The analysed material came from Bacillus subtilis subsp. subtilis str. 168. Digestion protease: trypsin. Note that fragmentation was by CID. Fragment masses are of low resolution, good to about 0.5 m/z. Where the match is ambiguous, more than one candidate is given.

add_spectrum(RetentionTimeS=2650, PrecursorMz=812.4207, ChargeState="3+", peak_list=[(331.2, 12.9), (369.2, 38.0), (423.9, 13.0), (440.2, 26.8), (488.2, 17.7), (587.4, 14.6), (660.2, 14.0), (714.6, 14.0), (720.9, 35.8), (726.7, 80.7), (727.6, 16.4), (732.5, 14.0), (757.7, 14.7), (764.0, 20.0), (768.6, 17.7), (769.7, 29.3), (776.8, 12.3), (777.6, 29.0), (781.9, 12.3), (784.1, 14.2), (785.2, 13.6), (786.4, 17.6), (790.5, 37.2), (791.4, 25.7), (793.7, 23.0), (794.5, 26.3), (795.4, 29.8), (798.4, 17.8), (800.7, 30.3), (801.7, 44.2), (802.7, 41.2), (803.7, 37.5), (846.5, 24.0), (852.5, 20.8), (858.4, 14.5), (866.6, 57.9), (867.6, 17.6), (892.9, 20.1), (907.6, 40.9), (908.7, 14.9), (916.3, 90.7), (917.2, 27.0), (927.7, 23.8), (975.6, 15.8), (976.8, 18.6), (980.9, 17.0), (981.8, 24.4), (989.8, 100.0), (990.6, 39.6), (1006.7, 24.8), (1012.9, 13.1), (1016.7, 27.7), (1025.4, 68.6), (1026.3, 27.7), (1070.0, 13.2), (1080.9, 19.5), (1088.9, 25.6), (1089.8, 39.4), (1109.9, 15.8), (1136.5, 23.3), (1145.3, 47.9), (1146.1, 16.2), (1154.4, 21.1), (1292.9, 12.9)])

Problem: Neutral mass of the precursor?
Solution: 2434.240 Da, i.e. (m/z − 1.00728) × 3.

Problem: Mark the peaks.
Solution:
488.2 → y4
732.5 → y6
846.5 → y7
423.9 → y7 2+
975.6 → y8
801.7 → y14 2+
866.6 → y15 2+
916.3 → y16 2+
989.8 → y17 2+
660.2 → y17 3+
1025.4 → y18 2+
726.7 → y19 3+
769.7 → y20 3+
795.4 → b14 2+
852.5 → b15 2+
1109.9 → b19 2+
1145.3 → b20 2+
369.2 → b3-H2O
440.2 → b4-H2O

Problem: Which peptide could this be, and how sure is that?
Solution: EEQAFVEGRVTTLENMIRNAK (prob. 0.90)

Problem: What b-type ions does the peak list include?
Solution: b14, b15, b19 and b20.

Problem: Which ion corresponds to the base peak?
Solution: The signal at m/z 989.8 is annotated y17 2+: the last 17 residues (FVEGRVTTLENMIRNAK), charge 2+.